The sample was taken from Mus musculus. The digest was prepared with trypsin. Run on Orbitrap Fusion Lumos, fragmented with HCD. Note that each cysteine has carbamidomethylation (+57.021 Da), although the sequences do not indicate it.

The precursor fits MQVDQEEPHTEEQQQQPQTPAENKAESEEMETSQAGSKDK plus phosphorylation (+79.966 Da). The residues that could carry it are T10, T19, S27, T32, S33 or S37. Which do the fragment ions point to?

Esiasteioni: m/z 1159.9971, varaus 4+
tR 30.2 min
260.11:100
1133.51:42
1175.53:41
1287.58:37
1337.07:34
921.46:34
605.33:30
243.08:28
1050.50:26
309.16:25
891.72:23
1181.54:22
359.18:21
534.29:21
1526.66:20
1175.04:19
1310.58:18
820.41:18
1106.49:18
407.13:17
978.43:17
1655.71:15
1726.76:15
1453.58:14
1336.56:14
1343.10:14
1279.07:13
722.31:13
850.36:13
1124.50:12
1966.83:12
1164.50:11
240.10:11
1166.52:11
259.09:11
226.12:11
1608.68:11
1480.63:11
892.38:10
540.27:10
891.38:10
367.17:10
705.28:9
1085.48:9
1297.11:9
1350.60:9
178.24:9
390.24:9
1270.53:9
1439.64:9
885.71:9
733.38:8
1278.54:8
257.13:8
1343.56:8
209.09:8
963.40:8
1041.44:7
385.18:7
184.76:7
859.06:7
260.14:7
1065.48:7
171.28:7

The modification sits at T19, so the peptide is MQVDQEEPHTEEQQQQPQT(+79.97)PAENKAESEEMETSQAGSKDK. y21 2+ at 1133.51, y14 at 1526.66 and y15 at 1655.71 can be explained by T19 but not by S27. With the modification on T19 there is a fit to y24 3+ at 891.38, y24 2+ at 1336.56 and b12 at 1453.58; with it on T10 there is not. The signal assigned to y9 at 921.46, y10 at 1050.50 and y21 2+ at 1133.51 is compatible with T19 and not with T32.

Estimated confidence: 0.99
Matched peaks: 226.12 internal-QP, 243.08 b2-NH3, 257.13 internal-QQ, 259.09 internal-EE, 260.11 b2, 359.18 b3, 390.24 y3, 407.13 internal-PQT(+79.97), 534.29 y5, 605.33 y6, 722.31 internal-PHTEEQ, 733.38 y7, 820.41 y8, 891.38 y24 3+, 891.72 y24 3+ M+1, 921.46 y9, 1050.50 y10, 1124.50 y21-H2O 2+, 1133.51 y21 2+, 1164.50 y11-NH3, 1175.04 y22-H3PO4 2+, 1181.54 y11, 1270.53 b21 2+, 1287.58 y24-H3PO4 2+, 1310.58 y12, 1336.56 y24 2+, 1337.07 y24 2+ M+1, 1343.10 b23-H3PO4 2+, 1439.64 y13, 1453.58 b12, 1526.66 y14, 1655.71 y15, 1726.76 y16